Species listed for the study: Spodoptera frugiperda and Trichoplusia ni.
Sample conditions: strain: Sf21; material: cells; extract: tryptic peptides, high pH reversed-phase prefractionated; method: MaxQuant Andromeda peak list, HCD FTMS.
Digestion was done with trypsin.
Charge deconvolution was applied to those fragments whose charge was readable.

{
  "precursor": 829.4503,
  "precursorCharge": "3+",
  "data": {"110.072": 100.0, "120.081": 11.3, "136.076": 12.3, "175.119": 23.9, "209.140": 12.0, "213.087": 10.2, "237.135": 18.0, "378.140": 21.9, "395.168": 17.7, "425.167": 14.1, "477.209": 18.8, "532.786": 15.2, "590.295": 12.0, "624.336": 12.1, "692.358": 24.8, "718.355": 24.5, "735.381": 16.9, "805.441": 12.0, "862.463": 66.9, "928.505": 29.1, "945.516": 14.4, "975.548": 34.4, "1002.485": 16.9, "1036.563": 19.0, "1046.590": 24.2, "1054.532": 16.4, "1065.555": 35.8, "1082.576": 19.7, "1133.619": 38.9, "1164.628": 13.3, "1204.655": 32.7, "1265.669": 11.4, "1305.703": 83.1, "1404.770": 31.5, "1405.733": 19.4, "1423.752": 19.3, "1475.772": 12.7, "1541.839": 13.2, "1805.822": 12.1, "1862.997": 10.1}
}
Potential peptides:
#1 QEHVLQPLHVTASALGLSTETVR [high]
Theoretical neutral mass: 2485.3289 Da
Matched intensity: 78%
Bonds covered: 13 of 22
Species: Spodoptera frugiperda
Residues the ladder does not order: Q1-H3, V4-Q6, P7-L8, S18-V22
Peaks accounted for:
- imm(H), 110.07
- y1, 175.12
- int(HV-CO), 209.14
- int(HV), 237.14
- b3-NH3, 378.14
- b3, 395.17
- b4-NH3, 477.21
- b9-H2O 2+, 532.79
- b5-NH3, 590.30
- y6, 692.36
- b6-NH3, 718.36
- b6, 735.38
- y7, 805.44
- y8, 862.46
- b8, 945.52
- y9, 975.55
- y10, 1046.59
- b9-NH3, 1065.56
- b9, 1082.58
- y11, 1133.62
- b10-NH3, 1164.63
- y12, 1204.66
- b11-NH3, 1265.67
- y13, 1305.70
- y14, 1404.77
- y15, 1541.84
- y18-NH3, 1863.00